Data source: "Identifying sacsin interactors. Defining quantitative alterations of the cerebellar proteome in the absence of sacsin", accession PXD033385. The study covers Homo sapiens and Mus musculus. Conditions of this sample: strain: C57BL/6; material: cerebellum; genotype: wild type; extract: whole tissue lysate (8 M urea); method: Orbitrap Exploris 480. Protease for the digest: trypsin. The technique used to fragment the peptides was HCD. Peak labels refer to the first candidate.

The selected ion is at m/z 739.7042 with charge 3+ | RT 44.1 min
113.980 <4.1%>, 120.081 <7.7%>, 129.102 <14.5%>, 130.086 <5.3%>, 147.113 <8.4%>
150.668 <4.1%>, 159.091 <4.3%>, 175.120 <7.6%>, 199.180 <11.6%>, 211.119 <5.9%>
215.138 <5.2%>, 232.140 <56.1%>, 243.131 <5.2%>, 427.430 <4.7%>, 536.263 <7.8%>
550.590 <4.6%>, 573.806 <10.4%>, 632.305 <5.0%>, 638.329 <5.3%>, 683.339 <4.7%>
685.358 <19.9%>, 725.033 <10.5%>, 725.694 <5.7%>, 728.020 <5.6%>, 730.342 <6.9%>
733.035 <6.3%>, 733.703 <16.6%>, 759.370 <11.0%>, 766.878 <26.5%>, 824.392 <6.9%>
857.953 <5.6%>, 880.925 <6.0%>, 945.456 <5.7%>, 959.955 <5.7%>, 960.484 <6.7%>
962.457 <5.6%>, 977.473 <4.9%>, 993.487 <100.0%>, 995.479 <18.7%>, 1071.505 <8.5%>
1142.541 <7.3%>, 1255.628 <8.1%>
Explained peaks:
175.120: y1 +R
232.140: y2 +G
573.806: y10^2+
638.329: y11^2+ +E
766.878: y14^2+ +GAE
824.392: y15^2+ +D
880.925: y16^2+ +L
959.955: y18^2+ +AS
995.479: y19^2+ +A
685.358: b7
1071.505: b11
536.263: b11^2+
1142.541: b12 +A
1255.628: b13 +L
993.487: b19^2+
759.370: y7-17
945.456: y8-17
211.119: b2-17
733.703: precursor-18^3+
159.091: imm(W)
Candidate: ARAASLDGAEEALWTTRADGR (confident, 99%)
Modified residues: none; Elemental formula: C92H149N31O33; Intensity explained: 70%; Taxon: Mus musculus; Neutral mass: 2216.091 Da; Stretches of unproven order: A1-R2, A4-S5, G8-E10, W14-D19